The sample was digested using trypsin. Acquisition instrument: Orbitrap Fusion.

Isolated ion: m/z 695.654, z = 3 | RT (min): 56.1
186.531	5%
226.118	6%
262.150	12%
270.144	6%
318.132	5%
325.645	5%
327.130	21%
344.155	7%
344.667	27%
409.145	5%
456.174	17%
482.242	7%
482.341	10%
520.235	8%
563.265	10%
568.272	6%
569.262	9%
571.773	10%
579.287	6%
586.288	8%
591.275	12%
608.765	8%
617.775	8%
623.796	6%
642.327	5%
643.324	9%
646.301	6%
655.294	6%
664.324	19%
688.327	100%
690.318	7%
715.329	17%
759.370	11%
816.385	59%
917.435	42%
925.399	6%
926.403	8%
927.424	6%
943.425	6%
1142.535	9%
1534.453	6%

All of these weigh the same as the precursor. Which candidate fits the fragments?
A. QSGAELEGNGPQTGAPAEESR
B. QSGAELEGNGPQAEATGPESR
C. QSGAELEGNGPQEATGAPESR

(A)
Counting the matched b and y ions gives 14 for A, 8 for B and 8 for C.

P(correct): 0.99
What each peak is: 262.150: y2 +SR, 520.235: y4 +EE, 591.275: y5 +A, 688.327: y6 +P, 344.667: y6(2+), 759.370: y7 +A, 816.385: y8 +G, 917.435: y9 +T, 1142.535: y11 +PQ, 571.773: y11(2+), 344.155: b4, 586.288: b6 +EL, 715.329: b7 +E, 943.425: b10 +GNG, 563.265: y11-17(2+), 327.130: b4-17, 456.174: b5-17, 568.272: b6-18, 569.262: b6-17, 925.399: b10-18, 926.403: b10-17, 226.118: int. PQ